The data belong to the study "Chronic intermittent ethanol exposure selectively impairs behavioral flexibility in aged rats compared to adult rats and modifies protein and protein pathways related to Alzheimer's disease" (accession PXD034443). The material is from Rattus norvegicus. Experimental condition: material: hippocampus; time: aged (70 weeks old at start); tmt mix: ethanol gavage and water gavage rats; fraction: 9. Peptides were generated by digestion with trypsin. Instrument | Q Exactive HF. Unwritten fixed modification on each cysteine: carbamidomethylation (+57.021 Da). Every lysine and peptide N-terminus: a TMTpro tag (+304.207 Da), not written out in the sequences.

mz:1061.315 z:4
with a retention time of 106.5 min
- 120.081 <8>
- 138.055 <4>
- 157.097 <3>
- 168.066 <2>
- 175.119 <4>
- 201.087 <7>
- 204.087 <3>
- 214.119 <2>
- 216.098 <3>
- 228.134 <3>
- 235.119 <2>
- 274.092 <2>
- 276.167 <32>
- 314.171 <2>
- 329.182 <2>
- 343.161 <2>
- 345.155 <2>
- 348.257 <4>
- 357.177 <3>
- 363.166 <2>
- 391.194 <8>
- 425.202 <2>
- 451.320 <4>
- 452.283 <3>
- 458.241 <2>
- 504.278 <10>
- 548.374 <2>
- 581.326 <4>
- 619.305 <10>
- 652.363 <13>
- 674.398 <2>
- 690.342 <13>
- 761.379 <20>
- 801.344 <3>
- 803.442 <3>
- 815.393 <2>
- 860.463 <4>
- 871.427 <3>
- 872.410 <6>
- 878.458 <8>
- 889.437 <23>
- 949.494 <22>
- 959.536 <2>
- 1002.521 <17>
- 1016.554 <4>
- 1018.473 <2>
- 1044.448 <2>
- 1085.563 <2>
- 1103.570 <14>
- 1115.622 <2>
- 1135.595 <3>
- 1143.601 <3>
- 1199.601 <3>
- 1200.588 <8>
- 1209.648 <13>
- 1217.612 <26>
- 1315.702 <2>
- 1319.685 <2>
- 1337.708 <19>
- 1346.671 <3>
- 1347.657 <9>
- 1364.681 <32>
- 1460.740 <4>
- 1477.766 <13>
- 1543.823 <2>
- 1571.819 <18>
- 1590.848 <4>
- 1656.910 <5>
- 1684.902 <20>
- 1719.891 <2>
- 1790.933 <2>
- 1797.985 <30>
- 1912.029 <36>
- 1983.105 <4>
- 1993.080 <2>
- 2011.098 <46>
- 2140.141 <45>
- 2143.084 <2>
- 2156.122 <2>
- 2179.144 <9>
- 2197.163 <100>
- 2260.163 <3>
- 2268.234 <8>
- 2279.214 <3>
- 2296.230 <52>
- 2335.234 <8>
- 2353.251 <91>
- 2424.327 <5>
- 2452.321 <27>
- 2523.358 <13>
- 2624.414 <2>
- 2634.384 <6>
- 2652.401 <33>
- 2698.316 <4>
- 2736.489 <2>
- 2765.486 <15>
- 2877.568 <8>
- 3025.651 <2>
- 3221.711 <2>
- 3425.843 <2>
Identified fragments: 175.119 -> y(1) +R | 276.167 -> y(2) +T | 391.194 -> y(3) +D | 504.278 -> y(4) +I | 619.305 -> y(5) +D | 690.342 -> y(6) +A | 761.379 -> y(7) +A | 889.437 -> y(8) +Q | 1002.521 -> y(9) +I | 1103.570 -> y(10) +T | 1217.612 -> y(11) +N | 1364.681 -> y(12) +F | 1477.766 -> y(13) +L | 1590.848 -> y(14) +L | 1719.891 -> y(15) +E | 1790.933 -> y(16) +A | 452.283 -> b(1) +F | 581.326 -> b(2) +E | 652.363 -> b(3) +A | 878.458 -> b(5) +PE | 949.494 -> b(6) +A | 1209.648 -> b(8) +LF | 1337.708 -> b(9) +Q | 1571.819 -> b(11) +PH | 1684.902 -> b(12) +L | 1797.985 -> b(13) +I | 1912.029 -> b(14) +N | 2011.098 -> b(15) +V | 2140.141 -> b(16) +E | 2197.163 -> b(17) +G | 2296.230 -> b(18) +V | 2353.251 -> b(19) +G | 2452.321 -> b(20) +V | 2523.358 -> b(21) +A | 2652.401 -> b(22) +E | 2765.486 -> b(23) +L | 3025.651 -> b(25) +LF | 871.427 -> y(8)-H2O | 872.410 -> y(8)-NH3 | 1085.563 -> y(10)-H2O | 1199.601 -> y(11)-H2O | 1200.588 -> y(11)-NH3 | 1346.671 -> y(12)-H2O | 1347.657 -> y(12)-NH3 | 1460.740 -> y(13)-NH3 | 1319.685 -> b(9)-H2O | 1993.080 -> b(15)-H2O | 2179.144 -> b(17)-H2O | 2279.214 -> b(18)-NH3 | 2335.234 -> b(19)-H2O | 2634.384 -> b(22)-H2O | 1543.823 -> a(11) | 1656.910 -> a(12) | 1983.105 -> a(15) | 2268.234 -> a(18) | 2424.327 -> a(20) | 2624.414 -> a(22) | 157.097 -> int GV | 201.087 -> int EA | 214.119 -> int NV | 216.098 -> int NT | 228.134 -> int IN | 235.119 -> int PH | 314.171 -> int EAL | 329.182 -> int NTI | 343.161 -> int NVE | 345.155 -> int FNT-H2O | 357.177 -> int GVAE | 363.166 -> int FNT | 674.398 -> int PHLINV | 120.081 -> imm. F
Assignment: FEAPEALFQPHLINVEGVGVAELLFNTIQAADIDTR
Reliability: 99%
Explained intensity: 92%; Cleavages seen: 32 of 35; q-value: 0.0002; Measured neutral mass: 4241.231 Da